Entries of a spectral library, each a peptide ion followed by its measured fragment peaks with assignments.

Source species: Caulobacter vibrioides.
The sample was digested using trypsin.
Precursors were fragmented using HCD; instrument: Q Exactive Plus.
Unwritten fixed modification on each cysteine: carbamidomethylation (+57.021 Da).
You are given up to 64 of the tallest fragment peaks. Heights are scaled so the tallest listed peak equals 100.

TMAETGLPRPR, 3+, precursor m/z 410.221
ion 86.10: 30 [immonium L/I]
ion 101.07: 15
ion 102.06: 3 [immonium E]
ion 104.05: 10 [immonium M]
ion 110.07: 3
ion 113.07: 5
ion 120.08: 5
ion 129.10: 15
ion 136.08: 3
ion 147.11: 7
ion 155.08: 4
ion 157.10: 79
ion 171.11: 3 [internal GL]
ion 173.09: 16 [internal AE-CO]
ion 175.12: 11 [y1]
ion 201.09: 13 [internal AE]
ion 205.10: 43 [a2]
ion 233.10: 9 [b2]
ion 263.17: 8 [y4++]
ion 272.17: 3 [y2]
ion 348.22: 5 [y6++]
ion 398.74: 21 [y7++]
ion 463.26: 15 [y8++]
ion 483.30: 3
ion 489.78: 3 [y9-H2O++]
ion 498.71: 4
ion 498.78: 100 [y9++]
ion 508.30: 16 [y4-NH3]
ion 525.32: 10 [y4]
ion 564.30: 8 [y10++]
ion 678.40: 3 [y6-NH3]
ion 796.48: 3 [y7]
Posterior probability: 0.99

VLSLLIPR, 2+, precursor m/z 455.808
ion 66.81: 100
ion 70.07: 8 [immonium P]
ion 72.08: 49 [immonium V]
ion 86.10: 63 [immonium L/I]
ion 88.89: 6
ion 89.06: 6
ion 120.08: 5
ion 173.13: 9
ion 184.07: 31
ion 185.16: 62 [a2]
ion 213.16: 21 [b2]
ion 272.17: 8 [y2]
ion 498.34: 23 [y4]
ion 611.43: 6 [y5]
ion 698.46: 44 [y6]
Posterior probability: 0.99

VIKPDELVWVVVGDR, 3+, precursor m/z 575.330
ion 129.10: 22
ion 130.07: 24
ion 132.08: 6
ion 158.09: 5 [y1-NH3]
ion 159.09: 88 [immonium W]
ion 171.15: 16 [internal VV-CO]
ion 175.12: 39 [y1]
ion 185.17: 15 [a2]
ion 187.09: 7
ion 199.14: 6 [internal VV]
ion 213.09: 4 [internal PD]
ion 213.14: 4
ion 213.16: 4 [b2]
ion 241.14: 4
ion 258.16: 17 [internal VW-CO]
ion 286.15: 15 [internal VW]
ion 330.14: 12 [y3-NH3]
ion 342.13: 8 [internal PDE]
ion 347.17: 37 [y3]
ion 407.22: 4 [y7-NH3++]
ion 429.21: 4 [y4-NH3]
ion 446.24: 51 [y4]
ion 455.21: 16 [internal PDEL]
ion 527.30: 4 [y5-H2O]
ion 545.30: 100 [y5]
ion 554.28: 12 [internal PDELV]
ion 583.31: 13
ion 644.37: 44 [y6]
ion 682.38: 29 [b6]
ion 795.46: 15 [b7]
ion 823.45: 5
ion 830.45: 41 [y7]
ion 868.45: 6
ion 894.52: 25 [b8]
ion 1080.61: 6 [b9]
Posterior probability: 0.99

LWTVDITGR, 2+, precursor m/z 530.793
ion 86.10: 35 [immonium L/I]
ion 88.04: 3 [immonium D]
ion 130.07: 26
ion 132.08: 9
ion 133.06: 3
ion 141.10: 29
ion 143.05: 21
ion 144.08: 7
ion 145.06: 17
ion 158.08: 5
ion 159.09: 63 [immonium W]
ion 162.09: 16
ion 168.08: 4
ion 169.08: 7
ion 175.12: 12 [y1]
ion 185.13: 3
ion 187.09: 8
ion 198.10: 3
ion 200.14: 88
ion 201.12: 35
ion 210.13: 14
ion 211.11: 3
ion 213.12: 14
ion 216.11: 9
ion 227.15: 11
ion 228.14: 4
ion 229.10: 9
ion 229.12: 30
ion 239.10: 13
ion 257.09: 10
ion 268.13: 7
ion 272.18: 13 [a2]
ion 282.16: 19 [b2-H2O]
ion 285.13: 8
ion 298.14: 11 [internal TVD-H2O]
ion 300.17: 8 [b2]
ion 302.11: 3
ion 303.14: 13
ion 316.15: 8 [internal TVD]
ion 324.17: 8
ion 325.15: 3
ion 326.14: 10
ion 342.18: 100
ion 344.17: 6
ion 352.17: 3
ion 355.16: 10
ion 365.15: 5
ion 370.18: 57
ion 382.17: 4
ion 383.16: 3
ion 399.20: 4
ion 400.18: 14
ion 411.20: 5
ion 429.21: 4
ion 439.20: 10
ion 446.27: 8 [y4]
ion 457.21: 19
ion 478.21: 3
ion 496.22: 7
ion 513.24: 8
ion 514.22: 7
ion 561.30: 11 [y5]
ion 660.37: 8 [y6]
ion 761.41: 34 [y7]
Posterior probability: 0.99